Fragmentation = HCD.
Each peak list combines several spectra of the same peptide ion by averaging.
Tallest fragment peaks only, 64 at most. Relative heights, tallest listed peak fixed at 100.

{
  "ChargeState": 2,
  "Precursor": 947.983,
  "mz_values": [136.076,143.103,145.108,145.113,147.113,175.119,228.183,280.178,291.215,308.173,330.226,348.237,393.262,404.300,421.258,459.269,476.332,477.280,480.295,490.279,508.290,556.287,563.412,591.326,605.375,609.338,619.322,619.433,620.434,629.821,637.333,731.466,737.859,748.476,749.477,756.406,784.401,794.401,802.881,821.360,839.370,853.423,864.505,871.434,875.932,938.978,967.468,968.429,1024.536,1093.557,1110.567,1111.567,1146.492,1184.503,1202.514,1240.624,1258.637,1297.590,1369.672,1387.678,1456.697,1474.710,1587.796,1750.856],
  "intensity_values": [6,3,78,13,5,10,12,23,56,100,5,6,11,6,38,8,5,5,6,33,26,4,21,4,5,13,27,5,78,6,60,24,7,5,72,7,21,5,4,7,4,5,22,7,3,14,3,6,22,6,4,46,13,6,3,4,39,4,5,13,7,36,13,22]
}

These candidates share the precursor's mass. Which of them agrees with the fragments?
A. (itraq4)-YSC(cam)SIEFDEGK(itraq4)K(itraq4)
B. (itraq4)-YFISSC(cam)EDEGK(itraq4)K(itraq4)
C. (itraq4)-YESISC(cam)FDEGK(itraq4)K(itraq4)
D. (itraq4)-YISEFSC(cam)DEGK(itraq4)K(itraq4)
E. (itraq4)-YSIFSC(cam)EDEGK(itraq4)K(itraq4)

Final answer: D, (itraq4)-YISEFSC(cam)DEGK(itraq4)K(itraq4). The counts of b and y ions that match are 10 for A, 11 for B, 13 for C, 23 for D and 13 for E.

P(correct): 0.99
Peak annotations: 291.22 [y1+] | 563.41 [y2+] | 620.43 [y3+] | 749.48 [y4+] | 864.51 [y5+] | 1024.54 [y6+] | 1111.57 [y7+] | 556.29 [y7++] | 1258.64 [y8+] | 629.82 [y8++] | 1387.68 [y9+] | 1474.71 [y10+] | 737.86 [y10++] | 1587.80 [y11+] | 794.40 [y11++] | 308.17 [b1+] | 421.26 [b2+] | 508.29 [b3+] | 637.33 [b4+] | 784.40 [b5+] | 871.43 [b6+] | 1146.49 [b8+] | 802.88 [b11++] | 731.47 [y4-H2O+] | 1093.56 [y7-H2O+] | 1240.62 [y8-H2O+] | 1369.67 [y9-H2O+] | 1456.70 [y10-H2O+] | 490.28 [b3-H2O+] | 619.32 [b4-H2O+] | 853.42 [b6-H2O+] | 280.18 [a1+] | 393.26 [a2+] | 480.30 [a3+] | 609.34 [a4+] | 756.41 [a5+] | 938.98 [precursor-H2O++] | 330.23 [int(GK(itraq4))] | 459.27 [int(EGK(itraq4))] | 136.08 [imm Y] | 145.11 [cleaved tag]